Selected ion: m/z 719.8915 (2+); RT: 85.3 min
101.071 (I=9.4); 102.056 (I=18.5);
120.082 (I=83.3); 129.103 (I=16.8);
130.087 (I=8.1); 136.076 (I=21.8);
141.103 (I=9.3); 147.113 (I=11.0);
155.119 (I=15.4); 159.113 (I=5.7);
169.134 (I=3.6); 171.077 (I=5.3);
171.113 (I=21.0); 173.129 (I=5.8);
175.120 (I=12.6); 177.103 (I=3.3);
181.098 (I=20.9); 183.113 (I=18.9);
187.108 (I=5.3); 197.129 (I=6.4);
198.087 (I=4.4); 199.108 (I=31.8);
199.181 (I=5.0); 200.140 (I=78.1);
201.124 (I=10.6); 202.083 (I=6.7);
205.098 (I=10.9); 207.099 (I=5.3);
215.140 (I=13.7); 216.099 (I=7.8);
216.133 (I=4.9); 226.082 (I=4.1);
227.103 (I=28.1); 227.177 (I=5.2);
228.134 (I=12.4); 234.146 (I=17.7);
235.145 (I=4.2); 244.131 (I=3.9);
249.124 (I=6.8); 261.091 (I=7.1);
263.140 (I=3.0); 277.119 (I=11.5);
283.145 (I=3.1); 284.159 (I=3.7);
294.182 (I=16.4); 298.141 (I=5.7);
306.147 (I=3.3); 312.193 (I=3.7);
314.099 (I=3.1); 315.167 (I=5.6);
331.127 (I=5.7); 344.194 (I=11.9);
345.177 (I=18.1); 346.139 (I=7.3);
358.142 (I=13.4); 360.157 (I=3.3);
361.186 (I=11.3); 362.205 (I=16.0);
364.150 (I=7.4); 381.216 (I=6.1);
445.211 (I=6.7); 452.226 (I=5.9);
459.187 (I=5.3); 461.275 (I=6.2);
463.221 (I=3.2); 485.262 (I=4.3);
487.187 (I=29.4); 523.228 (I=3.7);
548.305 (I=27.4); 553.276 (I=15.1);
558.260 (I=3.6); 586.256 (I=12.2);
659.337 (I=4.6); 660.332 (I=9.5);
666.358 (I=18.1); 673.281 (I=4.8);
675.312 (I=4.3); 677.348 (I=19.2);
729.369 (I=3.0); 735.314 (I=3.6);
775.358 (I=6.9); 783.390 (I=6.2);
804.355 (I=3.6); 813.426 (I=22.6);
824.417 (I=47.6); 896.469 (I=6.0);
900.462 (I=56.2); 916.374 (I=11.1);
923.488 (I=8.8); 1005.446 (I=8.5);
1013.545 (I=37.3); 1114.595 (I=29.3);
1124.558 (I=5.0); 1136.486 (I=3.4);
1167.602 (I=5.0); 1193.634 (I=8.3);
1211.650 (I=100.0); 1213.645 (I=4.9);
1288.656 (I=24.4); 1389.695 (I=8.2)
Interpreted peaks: 175.12 y1 +R; 452.23 y3 +YN; 553.28 y4 +T; 666.36 y5 +L; 813.43 y6 +F; 900.46 y7 +S; 1013.55 y8 +L; 1114.60 y9 +T; 1211.65 y10 +P; 228.13 b2 +NI; 1193.63 y10-18; 200.14 a2; 294.18 int IPT-18; 312.19 int IPT; 461.28 int LSFL; 120.08 F immonium; 136.08 Y immonium
Sequences that fit:
1. NIPTLSFLTYNR: 99%
Chemical formula: C66H103N17O19; Residues whose order the peaks leave open: N1-I2, Y10-N11
Further peaks fit a co-eluting peptide: LSTGFYVTPGTHIVESSFSK (3+), giving 147.11 y1; 201.12 b2; 234.15 y2; 381.22 y3; 783.39 y7; 896.47 y8; 1288.66 y12

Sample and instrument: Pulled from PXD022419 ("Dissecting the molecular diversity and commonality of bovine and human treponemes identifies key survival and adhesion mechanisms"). Proteolytic enzyme: trypsin. Instrument for these spectra: Q Exactive.